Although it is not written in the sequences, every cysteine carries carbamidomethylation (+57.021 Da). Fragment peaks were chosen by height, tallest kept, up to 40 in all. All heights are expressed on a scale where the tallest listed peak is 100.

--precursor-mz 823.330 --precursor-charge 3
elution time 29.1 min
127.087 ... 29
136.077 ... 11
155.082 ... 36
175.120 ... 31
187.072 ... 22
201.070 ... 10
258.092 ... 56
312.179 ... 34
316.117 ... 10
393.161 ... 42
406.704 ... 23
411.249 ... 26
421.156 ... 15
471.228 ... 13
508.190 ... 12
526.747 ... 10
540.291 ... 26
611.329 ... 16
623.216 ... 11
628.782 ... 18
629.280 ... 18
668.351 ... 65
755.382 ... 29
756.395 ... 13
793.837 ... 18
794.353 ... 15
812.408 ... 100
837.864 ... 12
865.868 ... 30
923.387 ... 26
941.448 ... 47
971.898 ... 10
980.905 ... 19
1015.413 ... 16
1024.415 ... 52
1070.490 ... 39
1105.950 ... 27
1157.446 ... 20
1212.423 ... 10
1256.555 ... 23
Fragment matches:
m/z 175.120: y1 +R
m/z 312.179: y2 +H
m/z 411.249: y3 +V
m/z 540.291: y4 +E
m/z 611.329: y5 +A
m/z 668.351: y6 +G
m/z 755.382: y7 +S
m/z 812.408: y8 +G
m/z 406.704: y8(2+)
m/z 941.448: y9 +E
m/z 471.228: y9(2+)
m/z 1070.490: y10 +E
m/z 1256.555: y12 +GE
m/z 628.782: y12(2+)
m/z 793.837: y16(2+)
m/z 865.868: y18(2+) +GS
m/z 923.387: y19(2+) +N(deam)
m/z 980.905: y20(2+) +D
m/z 1024.415: y21(2+) +S
m/z 1105.950: y22(2+) +Y
m/z 258.092: b2 +PC
m/z 421.156: b3 +Y
m/z 508.190: b4 +S
m/z 623.216: b5 +D
m/z 1212.423: b12
m/z 526.747: y10-18(2+)
m/z 971.898: y20-18(2+)
m/z 1015.413: y21-18(2+)
m/z 393.161: a3
m/z 187.072: GE internal
m/z 316.117: EGE internal
m/z 136.077: immonium Y
m/z 629.280: y12(2+) iso1
Likeliest peptide: PCYSDN(deam)GSGSGEGEEEGSGAEVHR, 99%
Modified residues: deamidation on N6 | Chemical formula: C96H142N30O45S | Theoretical neutral mass: 2466.9466 Da | Intensity explained: 87% | Taxon: Homo sapiens

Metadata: Taxonomy: Homo sapiens. For these spectra the fragmentation method was HCD.